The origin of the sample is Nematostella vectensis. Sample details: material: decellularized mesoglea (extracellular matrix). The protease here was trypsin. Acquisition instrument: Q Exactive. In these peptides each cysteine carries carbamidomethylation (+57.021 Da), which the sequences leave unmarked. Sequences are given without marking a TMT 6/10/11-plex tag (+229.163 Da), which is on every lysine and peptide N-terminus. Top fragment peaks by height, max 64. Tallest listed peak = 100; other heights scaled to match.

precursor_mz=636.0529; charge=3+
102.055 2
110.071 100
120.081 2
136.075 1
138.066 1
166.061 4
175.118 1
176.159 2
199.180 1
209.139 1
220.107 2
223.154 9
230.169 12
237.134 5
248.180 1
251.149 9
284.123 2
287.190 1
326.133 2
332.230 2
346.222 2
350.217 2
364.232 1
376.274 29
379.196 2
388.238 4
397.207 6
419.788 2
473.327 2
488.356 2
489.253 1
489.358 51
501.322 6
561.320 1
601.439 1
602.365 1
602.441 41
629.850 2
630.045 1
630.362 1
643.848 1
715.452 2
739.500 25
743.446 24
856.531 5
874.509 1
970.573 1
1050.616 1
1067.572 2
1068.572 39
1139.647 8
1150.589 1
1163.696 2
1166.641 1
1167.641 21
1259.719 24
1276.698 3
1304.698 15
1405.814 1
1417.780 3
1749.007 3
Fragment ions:
376.274,y1 +K
489.358,y2 +I
602.441,y3 +L
739.500,y4 +H
419.788,y5++ +V
1050.616,y7 +N(-nh3)D
1163.696,y8 +I
1405.814,y10 +EI
287.190,b1 +G
388.238,b2 +T
501.322,b3 +I
630.362,b4 +E
743.446,b5 +I
856.531,b6 +I
1068.572,b8 +N(-nh3)D
1167.641,b9 +V
1304.698,b10 +H
1417.780,b11 +L
643.848,b10-H2O++
473.327,a3
602.365,a4
715.452,a5
1139.647,a9
1276.698,a10
630.045,parent-H2O+++
209.139,internal VH-CO
223.154,internal HL-CO
237.134,internal VH
251.149,internal HL
326.133,internal IN(-nh3)D
350.217,internal VHL
364.232,internal HLI
102.055,imm E
110.071,imm H
230.169,tag ion
First choice: GTIEIIN(-nh3)DVHLIK
Conf.: 55%